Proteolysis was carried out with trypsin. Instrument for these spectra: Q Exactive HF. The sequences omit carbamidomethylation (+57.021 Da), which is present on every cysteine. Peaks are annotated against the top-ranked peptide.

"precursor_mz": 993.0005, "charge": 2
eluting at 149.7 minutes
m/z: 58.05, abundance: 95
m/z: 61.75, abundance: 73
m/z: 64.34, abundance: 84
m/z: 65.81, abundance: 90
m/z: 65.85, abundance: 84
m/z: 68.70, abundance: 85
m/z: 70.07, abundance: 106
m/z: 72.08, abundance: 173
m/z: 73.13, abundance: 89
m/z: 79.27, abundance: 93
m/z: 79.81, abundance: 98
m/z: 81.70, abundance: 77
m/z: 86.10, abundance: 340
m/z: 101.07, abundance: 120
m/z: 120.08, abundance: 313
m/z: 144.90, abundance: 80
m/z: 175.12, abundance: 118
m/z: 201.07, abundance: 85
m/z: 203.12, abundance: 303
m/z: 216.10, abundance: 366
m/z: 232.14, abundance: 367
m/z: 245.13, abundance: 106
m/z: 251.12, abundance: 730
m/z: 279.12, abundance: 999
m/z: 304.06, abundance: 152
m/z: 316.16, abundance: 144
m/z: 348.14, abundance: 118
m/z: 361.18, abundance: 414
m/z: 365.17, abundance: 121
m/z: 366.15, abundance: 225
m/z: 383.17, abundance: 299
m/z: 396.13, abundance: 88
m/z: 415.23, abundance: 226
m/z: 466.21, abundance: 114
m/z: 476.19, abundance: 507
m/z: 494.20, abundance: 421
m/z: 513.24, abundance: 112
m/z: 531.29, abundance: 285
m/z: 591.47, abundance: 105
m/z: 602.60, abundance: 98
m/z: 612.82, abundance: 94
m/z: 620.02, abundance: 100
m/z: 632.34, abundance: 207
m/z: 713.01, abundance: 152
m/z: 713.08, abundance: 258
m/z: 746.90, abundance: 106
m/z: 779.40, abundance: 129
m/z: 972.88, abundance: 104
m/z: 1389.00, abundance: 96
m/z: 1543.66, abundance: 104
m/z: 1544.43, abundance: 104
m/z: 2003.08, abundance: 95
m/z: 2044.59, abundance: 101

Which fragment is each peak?
imm(P) 70.07 | imm(V) 72.08 | imm(L/I) 86.10 | imm(Q) 101.07 | imm(F) 120.08 | y1 175.12 | SQ internal 216.10 | y2 232.14 | PF internal 245.13 | a2 251.12 | b2 279.12 | PFA internal 316.16 | b3-H2O 348.14 | y3 361.18 | b3 366.15 | PFAV internal 415.23 | a4 466.21 | b4-H2O 476.19 | b4 494.20 | y5 531.29 | y6 632.34 | y7 779.40

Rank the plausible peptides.
FMSQPFAVAQVFTGIEGR
How sure: 99%

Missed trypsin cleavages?
No, none.

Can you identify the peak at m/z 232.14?
m/z 232.14 corresponds to y2, i.e. the last 2 residues (GR), charge 1+.

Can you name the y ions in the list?
y1, y2, y3, y5, y6 and y7.